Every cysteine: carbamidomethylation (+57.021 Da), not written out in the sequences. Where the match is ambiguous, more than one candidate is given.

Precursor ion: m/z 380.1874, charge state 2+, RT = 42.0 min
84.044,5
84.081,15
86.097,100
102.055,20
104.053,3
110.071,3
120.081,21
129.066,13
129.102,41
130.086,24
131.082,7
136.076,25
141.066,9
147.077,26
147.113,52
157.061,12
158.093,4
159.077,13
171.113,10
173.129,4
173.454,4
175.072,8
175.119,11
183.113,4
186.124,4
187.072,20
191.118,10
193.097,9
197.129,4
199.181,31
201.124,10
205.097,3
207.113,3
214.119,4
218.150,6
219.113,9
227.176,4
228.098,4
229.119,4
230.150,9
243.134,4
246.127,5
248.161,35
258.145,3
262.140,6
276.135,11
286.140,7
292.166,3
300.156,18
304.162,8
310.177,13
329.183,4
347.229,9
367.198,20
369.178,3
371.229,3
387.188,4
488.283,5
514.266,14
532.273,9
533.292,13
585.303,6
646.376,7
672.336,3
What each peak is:
147.113: y1
129.102: y1-H2O
147.077: a2
136.076: imm. Y
130.086: y1-NH3
120.081: imm. F
367.198: y3
84.081: imm. K-NH3
514.266: y4
310.177: y2
157.061: b2-H2O
276.135: int. AFG
175.072: b2
585.303: y5
228.098: b3-H2O
292.166: y2-H2O
672.336: y6
Interpretation: SSAFGYK
Confidence in the match: near certain
Mods: none | Elemental formula: C35H50N8O11 | Error: +0.5 ppm | Share of listed intensity explained: 38% | Precursor neutral mass: 758.360 Da

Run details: The sample analysed here came from Fusobacterium nucleatum subsp. nucleatum ATCC 23726. Recorded for this sample: strain: ATCC 23726; material: cells; genome: NZ_CP028109.1. Peptides were produced with trypsin as the protease. Mass spectrometer Orbitrap Fusion, fragmentation HCD.